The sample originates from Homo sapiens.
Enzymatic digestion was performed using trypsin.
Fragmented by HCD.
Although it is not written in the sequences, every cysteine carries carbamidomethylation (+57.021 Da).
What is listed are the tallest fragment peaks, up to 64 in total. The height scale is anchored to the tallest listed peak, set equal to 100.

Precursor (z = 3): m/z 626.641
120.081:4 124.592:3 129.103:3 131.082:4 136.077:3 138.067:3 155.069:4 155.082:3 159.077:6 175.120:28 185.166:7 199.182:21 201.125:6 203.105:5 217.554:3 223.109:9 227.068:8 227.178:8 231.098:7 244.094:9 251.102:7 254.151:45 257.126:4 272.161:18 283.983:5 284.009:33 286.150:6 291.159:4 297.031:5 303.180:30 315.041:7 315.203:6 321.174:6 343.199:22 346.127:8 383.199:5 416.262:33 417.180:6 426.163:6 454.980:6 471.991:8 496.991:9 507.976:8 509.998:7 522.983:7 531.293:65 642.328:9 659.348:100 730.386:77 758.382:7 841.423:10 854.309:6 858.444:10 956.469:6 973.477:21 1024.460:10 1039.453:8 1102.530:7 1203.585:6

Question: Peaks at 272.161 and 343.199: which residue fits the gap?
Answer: gap=71.038; residue=alanine (A); residue mass=71.037

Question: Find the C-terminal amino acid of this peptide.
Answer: Arginine, symbol R.

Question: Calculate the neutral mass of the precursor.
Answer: The expression (m/z − 1.00728) × 3 evaluates to 1876.901 Da.

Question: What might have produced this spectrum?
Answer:
1. ASLAQGFTEDQAQDIQR | 0.99

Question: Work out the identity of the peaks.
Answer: 120.08 (F immonium), 131.08 (a2), 159.08 (b2), 175.12 (y1), 201.13 (internal SL), 203.11 (internal TE-CO), 231.10 (internal TE), 244.09 (internal DQ), 254.15 (b3-H2O), 257.13 (internal AQG), 272.16 (b3), 286.15 (y2-NH3), 303.18 (y2), 315.20 (a4), 321.17 (y5-H2O(2+)), 343.20 (b4), 346.13 (internal TED), 416.26 (y3), 531.29 (y4), 642.33 (y5-NH3), 659.35 (y5), 730.39 (y6), 758.38 (b8-H2O), 841.42 (y7-NH3), 858.44 (y7), 973.48 (y8), 1102.53 (y9), 1203.59 (y10)

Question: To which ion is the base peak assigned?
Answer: The ion y5 gives the peak at m/z 659.348; it corresponds to the last 5 residues (QDIQR), charge 1+.

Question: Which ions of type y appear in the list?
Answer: y1, y2, y3, y4, y5, y6, y7, y8, y9 and y10.

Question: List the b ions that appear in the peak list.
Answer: b2, b3 and b4.

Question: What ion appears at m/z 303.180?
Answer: m/z 303.180 = y2; the last 2 residues (QR), charge 1+.